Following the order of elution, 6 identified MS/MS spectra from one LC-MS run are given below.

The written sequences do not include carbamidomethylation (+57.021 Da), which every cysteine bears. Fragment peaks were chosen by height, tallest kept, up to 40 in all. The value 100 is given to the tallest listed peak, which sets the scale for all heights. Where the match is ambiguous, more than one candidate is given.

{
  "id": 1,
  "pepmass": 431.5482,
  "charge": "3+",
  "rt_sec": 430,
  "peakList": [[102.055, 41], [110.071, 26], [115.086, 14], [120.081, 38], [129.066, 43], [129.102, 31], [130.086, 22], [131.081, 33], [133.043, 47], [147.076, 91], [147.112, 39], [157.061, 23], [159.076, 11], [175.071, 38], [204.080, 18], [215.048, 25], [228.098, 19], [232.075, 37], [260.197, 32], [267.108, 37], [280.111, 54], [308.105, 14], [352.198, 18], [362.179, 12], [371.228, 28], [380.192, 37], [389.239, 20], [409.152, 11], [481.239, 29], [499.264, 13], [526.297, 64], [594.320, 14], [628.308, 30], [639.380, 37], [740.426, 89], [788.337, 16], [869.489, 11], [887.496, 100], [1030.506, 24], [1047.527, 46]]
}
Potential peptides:
#1 SSACFTLHELK | confident, 99%
Theoretical neutral mass: 1291.6231 Da; Error: -0.2 ppm; Share of listed intensity explained: 89%; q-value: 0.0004
Matched peaks:
| m/z | ion |
|---|---|
| 102.055 | Imm-E |
| 110.071 | Imm-H |
| 120.081 | Imm-F |
| 129.102 | y1-H2O |
| 130.086 | y1-NH3 |
| 131.081 | int(SA-CO) |
| 133.043 | Imm-C(cam) |
| 147.076 | a2 |
| 147.112 | y1 |
| 157.061 | b2-H2O |
| 159.076 | int(SA) |
| 175.071 | b2 |
| 204.080 | int(AC-CO) |
| 228.098 | b3-H2O |
| 232.075 | int(AC) |
| 260.197 | y2 |
| 267.108 | int(HE) |
| 280.111 | int(CF-CO) |
| 308.105 | int(CF) |
| 352.198 | int(TLH) |
| 362.179 | int(LHE-H2O) |
| 371.228 | y3-H2O |
| 380.192 | int(LHE) |
| 389.239 | y3 |
| 409.152 | int(CFT) |
| 481.239 | int(TLHE) |
| 499.264 | int(FTLH) |
| 526.297 | y4 |
| 639.380 | y5 |
| 740.426 | y6 |
| 869.489 | y7-H2O |
| 887.496 | y7 |
| 1030.506 | y8-NH3 |
| 1047.527 | y8 |

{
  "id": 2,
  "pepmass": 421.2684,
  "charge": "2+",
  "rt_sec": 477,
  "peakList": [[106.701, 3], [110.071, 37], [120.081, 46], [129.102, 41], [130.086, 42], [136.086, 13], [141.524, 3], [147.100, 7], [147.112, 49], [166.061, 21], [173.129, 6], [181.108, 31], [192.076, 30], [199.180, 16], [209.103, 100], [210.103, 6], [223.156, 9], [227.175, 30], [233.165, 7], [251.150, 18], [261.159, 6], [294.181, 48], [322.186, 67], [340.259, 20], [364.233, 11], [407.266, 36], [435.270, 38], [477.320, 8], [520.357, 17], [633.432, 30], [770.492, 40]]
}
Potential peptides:
#1 AHLLLFK | probable, 85%
#2 AHLILFK | unlikely, 15%
These differ only by I and L, which have the same mass.
Theoretical neutral mass: 840.5222 Da; Error: +0.1 ppm; Share of listed intensity explained: 87%
Matched peaks under the best match:
| m/z | ion |
|---|---|
| 110.071 | Imm-H |
| 120.081 | Imm-F |
| 129.102 | y1-H2O |
| 130.086 | y1-NH3 |
| 147.112 | y1 |
| 181.108 | a2 |
| 199.180 | int(LL-CO) |
| 209.103 | b2 |
| 223.156 | int(HL-CO) |
| 227.175 | int(LL) |
| 233.165 | int(LF-CO) |
| 251.150 | int(HL) |
| 261.159 | int(LF) |
| 294.181 | y2 |
| 322.186 | b3 |
| 340.259 | int(LLL) |
| 364.233 | int(HLL) |
| 407.266 | y3 |
| 435.270 | b4 |
| 477.320 | int(HLLL) |
| 633.432 | y5 |
| 770.492 | y6 |

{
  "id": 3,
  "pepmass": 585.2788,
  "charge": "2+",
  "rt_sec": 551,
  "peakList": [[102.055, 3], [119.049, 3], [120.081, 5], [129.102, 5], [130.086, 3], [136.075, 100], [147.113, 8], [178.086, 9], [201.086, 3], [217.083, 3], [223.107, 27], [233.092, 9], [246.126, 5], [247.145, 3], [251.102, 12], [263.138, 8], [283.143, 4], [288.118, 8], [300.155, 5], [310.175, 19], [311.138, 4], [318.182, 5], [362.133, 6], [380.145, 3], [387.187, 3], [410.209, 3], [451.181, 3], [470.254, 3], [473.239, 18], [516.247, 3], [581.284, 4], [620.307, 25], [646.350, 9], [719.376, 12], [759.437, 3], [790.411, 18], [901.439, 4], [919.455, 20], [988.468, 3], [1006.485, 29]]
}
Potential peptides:
#1 YSEAVFYYK | confident, 99%
Theoretical neutral mass: 1168.5441 Da; Error: -0.9 ppm; Share of listed intensity explained: 89%; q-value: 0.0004
Matched peaks:
| m/z | ion |
|---|---|
| 102.055 | Imm-E |
| 120.081 | Imm-F |
| 129.102 | y1-H2O |
| 130.086 | y1-NH3 |
| 136.075 | Imm-Y |
| 147.113 | y1 |
| 201.086 | int(EA) |
| 217.083 | int(SE) |
| 223.107 | a2 |
| 233.092 | b2-H2O |
| 247.145 | int(VF) |
| 251.102 | b2 |
| 283.143 | int(FY-CO) |
| 288.118 | int(SEA) |
| 300.155 | int(EAV) |
| 310.175 | y2 |
| 311.138 | int(FY) |
| 318.182 | int(AVF) |
| 362.133 | b3-H2O |
| 380.145 | b3 |
| 387.187 | int(SEAV) |
| 410.209 | int(VFY) |
| 451.181 | b4 |
| 473.239 | y3 |
| 620.307 | y4 |
| 719.376 | y5 |
| 790.411 | y6 |
| 901.439 | y7-H2O |
| 919.455 | y7 |
| 988.468 | y8-H2O |
| 1006.485 | y8 |

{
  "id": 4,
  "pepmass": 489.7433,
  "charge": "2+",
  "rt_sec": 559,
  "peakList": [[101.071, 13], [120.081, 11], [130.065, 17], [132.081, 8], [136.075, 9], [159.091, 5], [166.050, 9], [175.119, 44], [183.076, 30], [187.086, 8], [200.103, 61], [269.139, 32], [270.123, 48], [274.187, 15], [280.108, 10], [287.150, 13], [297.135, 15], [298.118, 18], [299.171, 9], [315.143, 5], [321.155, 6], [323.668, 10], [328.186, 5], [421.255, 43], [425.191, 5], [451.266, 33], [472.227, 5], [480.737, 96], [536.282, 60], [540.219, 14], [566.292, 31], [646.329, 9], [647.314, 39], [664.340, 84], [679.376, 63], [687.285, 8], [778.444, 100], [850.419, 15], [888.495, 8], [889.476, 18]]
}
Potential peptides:
#1 QWQDFVR | confident, 99%
Theoretical neutral mass: 977.4719 Da; Error: +0.1 ppm; Share of listed intensity explained: 51%; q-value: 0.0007
Matched peaks:
| m/z | ion |
|---|---|
| 101.071 | a1 |
| 120.081 | Imm-F |
| 159.091 | Imm-W |
| 175.119 | y1 |
| 274.187 | y2 |
| 287.150 | a2 |
| 297.135 | b2-H2O |
| 298.118 | b2-NH3 |
| 315.143 | b2 |
| 323.668 | y5-H2O^2 |
| 421.255 | y3 |
| 425.191 | b3-H2O |
| 480.737 | p-H2O^2 |
| 536.282 | y4 |
| 540.219 | b4-H2O |
| 646.329 | y5-H2O |
| 647.314 | y5-NH3 |
| 664.340 | y5 |
| 687.285 | b5-H2O |
| 850.419 | y6 |

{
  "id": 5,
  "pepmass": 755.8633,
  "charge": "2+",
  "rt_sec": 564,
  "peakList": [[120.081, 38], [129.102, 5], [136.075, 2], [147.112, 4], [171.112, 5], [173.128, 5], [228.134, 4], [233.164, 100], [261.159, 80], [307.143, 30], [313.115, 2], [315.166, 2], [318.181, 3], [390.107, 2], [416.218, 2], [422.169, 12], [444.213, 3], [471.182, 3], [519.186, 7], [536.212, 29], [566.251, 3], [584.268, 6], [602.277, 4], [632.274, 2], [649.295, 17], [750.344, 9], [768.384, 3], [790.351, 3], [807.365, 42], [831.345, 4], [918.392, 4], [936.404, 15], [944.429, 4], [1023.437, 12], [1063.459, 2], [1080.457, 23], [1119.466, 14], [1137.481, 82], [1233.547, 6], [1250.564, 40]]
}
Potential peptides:
#1 IFLGGSEGTLNDCK | confident, 99%
Theoretical neutral mass: 1509.7133 Da; Error: -0.9 ppm; Share of listed intensity explained: 93%; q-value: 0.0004
Matched peaks:
| m/z | ion |
|---|---|
| 120.081 | Imm-F |
| 129.102 | y1-H2O |
| 147.112 | y1 |
| 171.112 | int(LG) |
| 228.134 | int(LN) |
| 233.164 | a2 |
| 261.159 | b2 |
| 307.143 | y2 |
| 315.166 | int(LGGS) |
| 318.181 | int(FLG) |
| 390.107 | int(NDC) |
| 422.169 | y3 |
| 519.186 | y4-NH3 |
| 536.212 | y4 |
| 632.274 | y5-NH3 |
| 649.295 | y5 |
| 750.344 | y6 |
| 807.365 | y7 |
| 918.392 | y8-H2O |
| 936.404 | y8 |
| 1023.437 | y9 |
| 1080.457 | y10 |
| 1119.466 | y11-H2O |
| 1137.481 | y11 |
| 1233.547 | y12-NH3 |
| 1250.564 | y12 |

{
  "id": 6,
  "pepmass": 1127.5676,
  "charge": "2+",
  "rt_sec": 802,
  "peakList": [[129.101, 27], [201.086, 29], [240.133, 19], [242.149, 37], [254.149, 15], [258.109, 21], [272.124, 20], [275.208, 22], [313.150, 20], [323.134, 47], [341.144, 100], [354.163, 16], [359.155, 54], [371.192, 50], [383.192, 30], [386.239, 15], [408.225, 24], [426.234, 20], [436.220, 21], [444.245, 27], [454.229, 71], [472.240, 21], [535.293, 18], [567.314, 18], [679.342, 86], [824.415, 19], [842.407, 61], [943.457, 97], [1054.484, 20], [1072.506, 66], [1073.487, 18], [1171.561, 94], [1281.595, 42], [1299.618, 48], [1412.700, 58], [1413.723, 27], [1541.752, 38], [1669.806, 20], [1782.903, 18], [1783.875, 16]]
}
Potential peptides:
#1 EAASILQELQVETYGSMEKK | confident, 99%
Theoretical neutral mass: 2253.1199 Da; Error: +0.3 ppm; Share of listed intensity explained: 75%; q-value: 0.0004
Matched peaks:
| m/z | ion |
|---|---|
| 129.101 | y1-H2O |
| 201.086 | b2 |
| 242.149 | int(LQ) |
| 258.109 | int(QE) |
| 272.124 | b3 |
| 275.208 | y2 |
| 341.144 | b4-H2O |
| 359.155 | b4 |
| 371.192 | int(LQE) |
| 386.239 | y3-H2O |
| 444.245 | a5 |
| 454.229 | b5-H2O |
| 472.240 | b5 |
| 535.293 | y4 |
| 567.314 | b6-H2O |
| 679.342 | y6 |
| 824.415 | b8-H2O |
| 842.407 | y7 |
| 943.457 | y8 |
| 1054.484 | y9-H2O |
| 1072.506 | y9 |
| 1171.561 | y10 |
| 1299.618 | y11 |
| 1541.752 | y13 |
| 1669.806 | y14 |
| 1782.903 | y15 |

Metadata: Peptides were produced with trypsin as the protease. Note that the instrument was Orbitrap Fusion Lumos.